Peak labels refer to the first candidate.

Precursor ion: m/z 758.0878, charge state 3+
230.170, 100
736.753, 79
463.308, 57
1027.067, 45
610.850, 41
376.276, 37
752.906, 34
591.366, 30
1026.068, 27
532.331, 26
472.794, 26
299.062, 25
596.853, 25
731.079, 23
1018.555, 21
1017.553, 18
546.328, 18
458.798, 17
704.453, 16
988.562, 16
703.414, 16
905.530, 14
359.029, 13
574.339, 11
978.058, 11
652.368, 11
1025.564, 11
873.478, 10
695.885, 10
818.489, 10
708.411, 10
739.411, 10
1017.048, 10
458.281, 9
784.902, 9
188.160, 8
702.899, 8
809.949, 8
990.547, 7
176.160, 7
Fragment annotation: 376.276 (y1) | 463.308 (y2) | 591.366 (y3) | 704.453 (y4) | 818.489 (y5) | 905.530 (y6) | 458.281 (b1) | 472.794 (b3²⁺) | 546.328 (b4²⁺) | 610.850 (b5²⁺) | 784.902 (b8²⁺) | 574.339 (y3-NH3) | 988.562 (y7-CH4SO) | 736.753 (precursor-CH4SO³⁺) | 230.170 (whole tag)
Top candidate: (tmt)-K(succ)K(tmt)EFEM(ox)SNLQSK(tmt)
Reliability: strong, 90%
Mods: a TMT 6/10/11-plex tag on the N-terminus, succinylation on K1, a TMT 6/10/11-plex tag on K2, oxidation on M6 and a TMT 6/10/11-plex tag on K12 | Molecular formula: C91[13C]12H169N20[15N]3O31S | Theoretical neutral mass: 2271.2389 Da | Precursor mass error: +1.2 ppm | Bond coverage: 10 of 11 | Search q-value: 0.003 | Precursor neutral mass: 2271.242 Da

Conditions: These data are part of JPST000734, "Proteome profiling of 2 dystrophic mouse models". Taxonomy: Mus musculus. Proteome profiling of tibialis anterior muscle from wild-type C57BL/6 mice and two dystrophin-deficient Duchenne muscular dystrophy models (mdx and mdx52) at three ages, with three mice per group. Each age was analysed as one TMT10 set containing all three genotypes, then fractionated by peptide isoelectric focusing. Recorded for this sample: strain: C57BL/6 background; material: tibialis anterior muscle; health: mixed: healthy and Duchenne muscular dystrophy models; multiplexed genotypes: wild type, mdx, mdx52 (3 mice each); fraction: IEF fraction 69. Proteolysis was carried out with trypsin. Instrument used: Q Exactive. Fragmentation used: HCD.